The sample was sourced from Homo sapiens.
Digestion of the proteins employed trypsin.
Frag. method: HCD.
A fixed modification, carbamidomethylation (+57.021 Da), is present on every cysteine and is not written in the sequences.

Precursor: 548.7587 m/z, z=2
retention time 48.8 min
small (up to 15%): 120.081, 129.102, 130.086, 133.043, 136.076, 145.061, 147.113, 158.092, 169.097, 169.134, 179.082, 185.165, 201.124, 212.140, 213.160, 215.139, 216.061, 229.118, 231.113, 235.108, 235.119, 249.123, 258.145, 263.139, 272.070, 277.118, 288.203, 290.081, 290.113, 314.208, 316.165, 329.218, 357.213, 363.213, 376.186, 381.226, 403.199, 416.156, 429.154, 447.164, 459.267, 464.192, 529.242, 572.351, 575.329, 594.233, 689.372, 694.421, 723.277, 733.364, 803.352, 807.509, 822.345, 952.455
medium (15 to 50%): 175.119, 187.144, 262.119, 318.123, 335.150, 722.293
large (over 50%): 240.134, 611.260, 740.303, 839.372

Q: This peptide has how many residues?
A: It contains 8 residues.

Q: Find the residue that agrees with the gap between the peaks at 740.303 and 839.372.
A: A gap of 99.069 fits valine (V), residue mass 99.068.

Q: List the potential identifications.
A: (carb)-TIVEFECR
Est. probability: 99%
Other candidates: none

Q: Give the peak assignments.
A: y1 at 175.119, y2 at 335.150, y3 at 464.192, y4 at 611.260, y5 at 740.303, y6 at 839.372, y7 at 952.455, b1 at 145.061, b2 at 258.145, b3 at 357.213, y1-NH3 at 158.092, y2-NH3 at 318.123, y3-NH3 at 447.164, y4-NH3 at 594.233, y5-H2O at 722.293, y5-NH3 at 723.277, y6-NH3 at 822.345, b2-H2O at 240.134, a3 at 329.218, internal-IV-CO at 185.165, internal-VE-CO at 201.124, internal-IV at 213.160, internal-VE at 229.118, internal-EF-CO at 249.123, internal-EC-H2O at 272.070, internal-EF at 277.118, internal-EC at 290.081, internal-VEF at 376.186, immonium F at 120.081, immonium C(cam) at 133.043

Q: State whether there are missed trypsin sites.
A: No missed sites.

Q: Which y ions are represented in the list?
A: y1, y2, y3, y4, y5, y6 and y7.

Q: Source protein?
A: CXXC motif containing zinc binding protein (CZIB, Q9NWV4), residues 96 to 103.

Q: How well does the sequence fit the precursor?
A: The calculated m/z comes out at 548.7582, for an error of +0.9 ppm.